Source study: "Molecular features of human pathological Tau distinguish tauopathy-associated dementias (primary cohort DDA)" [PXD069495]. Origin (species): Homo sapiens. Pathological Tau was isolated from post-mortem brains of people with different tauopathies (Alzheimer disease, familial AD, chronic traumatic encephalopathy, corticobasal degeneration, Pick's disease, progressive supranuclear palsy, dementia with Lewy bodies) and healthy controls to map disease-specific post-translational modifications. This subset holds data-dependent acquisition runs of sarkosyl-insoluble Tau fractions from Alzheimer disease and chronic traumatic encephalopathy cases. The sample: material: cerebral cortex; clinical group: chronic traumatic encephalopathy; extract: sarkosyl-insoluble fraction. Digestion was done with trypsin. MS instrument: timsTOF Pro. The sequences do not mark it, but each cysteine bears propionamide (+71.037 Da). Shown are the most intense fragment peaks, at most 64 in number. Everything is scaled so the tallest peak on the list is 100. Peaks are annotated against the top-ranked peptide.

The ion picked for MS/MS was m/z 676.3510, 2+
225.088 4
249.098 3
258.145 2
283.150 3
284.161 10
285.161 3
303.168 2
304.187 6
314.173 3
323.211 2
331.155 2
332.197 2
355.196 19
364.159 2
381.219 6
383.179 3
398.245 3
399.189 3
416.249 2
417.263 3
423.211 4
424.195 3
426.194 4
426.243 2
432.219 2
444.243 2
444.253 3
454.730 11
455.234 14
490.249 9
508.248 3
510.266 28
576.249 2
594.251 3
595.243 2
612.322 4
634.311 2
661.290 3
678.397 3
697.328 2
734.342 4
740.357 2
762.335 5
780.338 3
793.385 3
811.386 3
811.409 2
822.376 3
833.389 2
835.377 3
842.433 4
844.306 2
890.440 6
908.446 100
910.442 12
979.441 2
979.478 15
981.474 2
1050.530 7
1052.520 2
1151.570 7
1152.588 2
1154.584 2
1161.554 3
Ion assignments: 510.266 -> y4, 740.357 -> y6 +ET, 811.386 -> y7 +A, 908.446 -> y8 +P, 454.730 -> y8²⁺, 979.478 -> y9 +A, 490.249 -> y9²⁺, 1050.530 -> y10 +A, 1151.570 -> y11 +T, 444.243 -> b5, 842.433 -> b9, 258.145 -> y2-H2O, 793.385 -> y7-H2O, 890.440 -> y8-H2O, 284.161 -> b3-H2O, 355.196 -> b4-H2O, 426.243 -> b5-H2O, 416.249 -> a5, 364.159 -> internal PHE, 399.189 -> internal PAET
Assignment: SITAAPAETPHEK
Probability correct: 99%
Elemental formula: C58H94N16O21
Calculated monoisotopic mass: 1350.6779 Da
Precursor error: +7.0 ppm
Intensity explained: 62%
Backbone bonds with an ion: 7 of 12
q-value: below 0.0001
Protein: Serine/threonine-protein kinase SMG1 (SMG1, Q96Q15)
Residues: 2026-2038
Taxon: Homo sapiens
Measured neutral mass: 1350.687 Da